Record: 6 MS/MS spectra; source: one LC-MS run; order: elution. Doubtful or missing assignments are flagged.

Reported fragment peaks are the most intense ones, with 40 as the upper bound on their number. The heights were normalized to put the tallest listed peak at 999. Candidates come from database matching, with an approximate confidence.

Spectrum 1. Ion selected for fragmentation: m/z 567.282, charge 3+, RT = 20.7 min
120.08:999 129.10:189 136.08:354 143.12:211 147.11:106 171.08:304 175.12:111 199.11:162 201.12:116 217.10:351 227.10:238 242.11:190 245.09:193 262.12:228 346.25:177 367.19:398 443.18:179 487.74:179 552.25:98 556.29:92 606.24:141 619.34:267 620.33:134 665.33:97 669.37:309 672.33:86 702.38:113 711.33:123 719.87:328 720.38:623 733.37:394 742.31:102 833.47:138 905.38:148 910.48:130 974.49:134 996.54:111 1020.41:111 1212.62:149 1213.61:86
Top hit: FNPETDYLTGTDGK[+14.0157]K (85%)
Interpreted peaks:
120.08 → immonium F
129.10 → y1-H2O
136.08 → immonium Y
147.11 → y1
199.11 → internal PE-CO
227.10 → internal PE
245.09 → b2-NH3
262.12 → b2
346.25 → y3
443.18 → internal PETD
556.29 → y10^2
606.24 → internal PETDY
619.34 → y6
702.38 → y7-H2O
711.33 → y13-NH3^2
719.87 → y13^2
720.38 → y7
833.47 → y8
996.54 → y9
1212.62 → y11

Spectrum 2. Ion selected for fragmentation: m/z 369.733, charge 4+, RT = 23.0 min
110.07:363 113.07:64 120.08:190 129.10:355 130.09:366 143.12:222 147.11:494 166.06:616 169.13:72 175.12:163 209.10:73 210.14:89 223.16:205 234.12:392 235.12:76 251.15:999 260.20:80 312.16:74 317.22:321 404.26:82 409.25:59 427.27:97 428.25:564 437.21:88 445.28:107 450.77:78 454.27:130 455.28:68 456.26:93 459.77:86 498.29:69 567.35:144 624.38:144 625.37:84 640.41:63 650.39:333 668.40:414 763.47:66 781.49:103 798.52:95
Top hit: IHPVDK[+14.0157]LTIQGLK (65%) / IHPVD[+14.0157]KLTIQGLK (20%)
Localization is not certain.
Interpreted peaks (first sequence):
110.07 → immonium H
129.10 → y1-H2O
130.09 → y1-NH3
147.11 → y1
223.16 → a2
251.15 → b2
260.20 → y2
317.22 → y3
409.25 → b7^2
427.27 → y4-H2O
428.25 → y4-NH3
445.28 → y4
450.77 → b8-H2O^2
454.27 → internal PVDK[+14.0157]
459.77 → b8^2
567.35 → internal PVDK[+14.0157]L
668.40 → internal PVDK[+14.0157]LT

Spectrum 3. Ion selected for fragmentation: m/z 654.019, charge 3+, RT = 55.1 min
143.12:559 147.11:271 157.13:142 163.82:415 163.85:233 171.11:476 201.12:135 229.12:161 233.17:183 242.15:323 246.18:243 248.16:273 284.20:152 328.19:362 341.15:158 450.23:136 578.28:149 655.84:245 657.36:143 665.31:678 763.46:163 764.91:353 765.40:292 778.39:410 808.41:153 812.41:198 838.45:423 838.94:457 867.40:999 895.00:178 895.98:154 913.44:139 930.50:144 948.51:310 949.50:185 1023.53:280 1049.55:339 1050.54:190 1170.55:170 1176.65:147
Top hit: unknown

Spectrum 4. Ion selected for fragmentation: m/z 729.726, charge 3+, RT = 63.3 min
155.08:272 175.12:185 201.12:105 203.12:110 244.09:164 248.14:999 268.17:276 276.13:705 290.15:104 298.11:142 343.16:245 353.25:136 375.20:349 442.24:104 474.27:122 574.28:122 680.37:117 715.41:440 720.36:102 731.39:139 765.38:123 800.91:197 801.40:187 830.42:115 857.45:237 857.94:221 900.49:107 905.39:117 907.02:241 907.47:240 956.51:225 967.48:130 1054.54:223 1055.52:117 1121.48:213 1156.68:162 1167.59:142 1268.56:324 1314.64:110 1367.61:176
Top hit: [+57.0215]-AFVVLASQFLSHDPEQLTK (65%)
Interpreted peaks:
248.14 → a2
276.13 → b2
375.20 → b3
474.27 → b4
715.41 → y6
765.38 → y13^2
800.91 → y14^2
830.42 → y7
857.45 → y15^2
956.51 → y17^2
967.48 → y8
1167.59 → y10

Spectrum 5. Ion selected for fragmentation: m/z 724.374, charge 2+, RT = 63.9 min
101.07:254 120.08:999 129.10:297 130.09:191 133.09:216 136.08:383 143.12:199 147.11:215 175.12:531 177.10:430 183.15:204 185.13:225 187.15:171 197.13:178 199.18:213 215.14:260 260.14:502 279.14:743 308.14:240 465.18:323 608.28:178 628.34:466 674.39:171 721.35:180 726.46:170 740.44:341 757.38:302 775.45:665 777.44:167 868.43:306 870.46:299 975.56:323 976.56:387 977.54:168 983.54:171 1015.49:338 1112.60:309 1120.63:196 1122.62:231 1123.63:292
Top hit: [+57.0215]-FMELLEPLNER (70%)
Interpreted peaks:
120.08 → immonium F
175.12 → y1
177.10 → a1
308.14 → a2
465.18 → b3
628.34 → y5
757.38 → y6
870.46 → y7
983.54 → y8
1112.60 → y9

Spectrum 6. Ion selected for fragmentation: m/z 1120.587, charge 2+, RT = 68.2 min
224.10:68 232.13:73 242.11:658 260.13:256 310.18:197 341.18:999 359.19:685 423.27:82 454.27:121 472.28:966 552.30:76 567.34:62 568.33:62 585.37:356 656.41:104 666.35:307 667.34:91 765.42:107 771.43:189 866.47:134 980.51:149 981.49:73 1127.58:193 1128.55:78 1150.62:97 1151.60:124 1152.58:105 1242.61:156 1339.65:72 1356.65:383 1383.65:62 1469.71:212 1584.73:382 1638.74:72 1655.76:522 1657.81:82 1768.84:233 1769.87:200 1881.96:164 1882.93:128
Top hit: [+57.0215]-TTVLLADINDFNTVNEIYK (75%)
Interpreted peaks:
232.13 → a2
242.11 → b2-H2O
260.13 → b2
310.18 → y2
341.18 → b3-H2O
359.19 → b3
423.27 → y3
454.27 → b4-H2O
472.28 → b4
552.30 → y4
567.34 → b5-H2O
585.37 → b5
666.35 → y5
765.42 → y6
771.43 → b7
866.47 → y7
980.51 → y8
1127.58 → y9
1242.61 → y10
1356.65 → y11
1469.71 → y12
1584.73 → y13
1638.74 → y14-NH3
1881.96 → y16

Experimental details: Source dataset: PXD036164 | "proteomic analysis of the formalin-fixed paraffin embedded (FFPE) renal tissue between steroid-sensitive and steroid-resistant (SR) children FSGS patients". Species: Homo sapiens. The sample: material: kidney biopsy, formalin-fixed paraffin-embedded; clinical group: focal segmental glomerulosclerosis (children). Peptides were produced with trypsin as the protease. MS instrument: Q Exactive HF | fragmentation: HCD.